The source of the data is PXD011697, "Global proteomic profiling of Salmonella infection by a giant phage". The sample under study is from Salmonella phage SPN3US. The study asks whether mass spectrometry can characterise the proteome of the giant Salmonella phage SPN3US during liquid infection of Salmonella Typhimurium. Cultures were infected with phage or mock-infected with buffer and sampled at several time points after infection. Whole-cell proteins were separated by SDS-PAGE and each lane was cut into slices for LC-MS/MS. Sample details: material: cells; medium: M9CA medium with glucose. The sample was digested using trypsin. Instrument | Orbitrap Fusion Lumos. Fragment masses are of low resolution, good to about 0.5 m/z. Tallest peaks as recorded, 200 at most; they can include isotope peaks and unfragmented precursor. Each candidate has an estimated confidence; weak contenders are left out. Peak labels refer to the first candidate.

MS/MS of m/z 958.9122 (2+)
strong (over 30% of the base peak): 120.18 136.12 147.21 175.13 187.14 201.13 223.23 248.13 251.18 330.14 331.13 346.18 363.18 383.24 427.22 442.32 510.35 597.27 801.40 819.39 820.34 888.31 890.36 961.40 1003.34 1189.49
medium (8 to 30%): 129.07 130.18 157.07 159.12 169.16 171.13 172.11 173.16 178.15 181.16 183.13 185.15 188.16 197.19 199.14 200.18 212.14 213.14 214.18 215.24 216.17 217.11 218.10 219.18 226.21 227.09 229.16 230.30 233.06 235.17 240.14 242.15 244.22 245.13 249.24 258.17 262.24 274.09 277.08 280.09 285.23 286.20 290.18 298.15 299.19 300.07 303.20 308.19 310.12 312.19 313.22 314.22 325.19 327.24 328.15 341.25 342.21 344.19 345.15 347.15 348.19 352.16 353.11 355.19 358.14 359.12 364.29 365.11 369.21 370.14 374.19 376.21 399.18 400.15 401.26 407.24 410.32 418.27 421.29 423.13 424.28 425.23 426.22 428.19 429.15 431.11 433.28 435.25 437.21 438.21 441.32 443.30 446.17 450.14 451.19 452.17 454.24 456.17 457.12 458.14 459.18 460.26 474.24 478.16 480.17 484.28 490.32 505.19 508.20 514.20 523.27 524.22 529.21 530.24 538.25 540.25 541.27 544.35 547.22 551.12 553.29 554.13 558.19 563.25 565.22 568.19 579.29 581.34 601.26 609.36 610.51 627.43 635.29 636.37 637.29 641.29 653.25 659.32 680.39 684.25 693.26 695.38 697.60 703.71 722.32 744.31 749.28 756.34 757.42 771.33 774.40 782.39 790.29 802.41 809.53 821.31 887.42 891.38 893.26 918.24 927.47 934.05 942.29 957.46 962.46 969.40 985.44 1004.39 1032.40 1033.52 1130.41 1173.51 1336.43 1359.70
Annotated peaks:
120.18  imm F
147.21  y1
159.12  imm W
223.23  a2
233.06  b2-18
248.13  y2
251.18  b2
346.18  b3-18
363.18  y3
421.29  b4
510.35  y4
563.25  b5-18
581.34  b5
597.27  y5
744.31  y6
801.40  y7
802.41  y7 isotope
888.31  y8
1003.34  y9
1004.39  y9 isotope
1173.51  b10
1189.49  y10
1336.43  y11
Peptide: YSLGC(+57.02)FWDSGFSFDTK
Est. probability: 99%
Competing matches: none close
Modifications: carbamidomethylation on C5 | Elemental formula: C89H117N19O27S | Calculated mass: 1915.8087 Da | Intensity explained: 21% | From protein: Putative tail sheath protein (SPN3US_0256, G5DEZ9)